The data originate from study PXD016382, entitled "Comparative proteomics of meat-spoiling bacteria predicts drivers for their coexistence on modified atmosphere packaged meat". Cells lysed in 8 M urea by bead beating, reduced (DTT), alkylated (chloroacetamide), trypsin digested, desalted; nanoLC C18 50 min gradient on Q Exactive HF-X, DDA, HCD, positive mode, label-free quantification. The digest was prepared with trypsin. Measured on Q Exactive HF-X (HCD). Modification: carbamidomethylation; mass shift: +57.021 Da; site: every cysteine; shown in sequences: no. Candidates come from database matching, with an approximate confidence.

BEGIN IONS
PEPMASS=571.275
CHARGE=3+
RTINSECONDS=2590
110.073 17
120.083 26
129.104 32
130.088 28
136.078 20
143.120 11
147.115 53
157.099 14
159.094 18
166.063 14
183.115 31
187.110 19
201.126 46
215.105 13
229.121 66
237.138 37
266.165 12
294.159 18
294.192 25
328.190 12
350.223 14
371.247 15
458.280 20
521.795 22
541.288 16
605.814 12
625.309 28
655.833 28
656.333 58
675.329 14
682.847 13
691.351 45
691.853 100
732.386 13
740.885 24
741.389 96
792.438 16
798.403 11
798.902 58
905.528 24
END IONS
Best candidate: SPVLHWDDSGCSPVR
Conf.: toss-up
Other possibilities: -
Peak identities:
y4: 458.280
imm W: 159.094
imm H: 110.073
y3: 371.247
y6: 675.329
a2: 157.099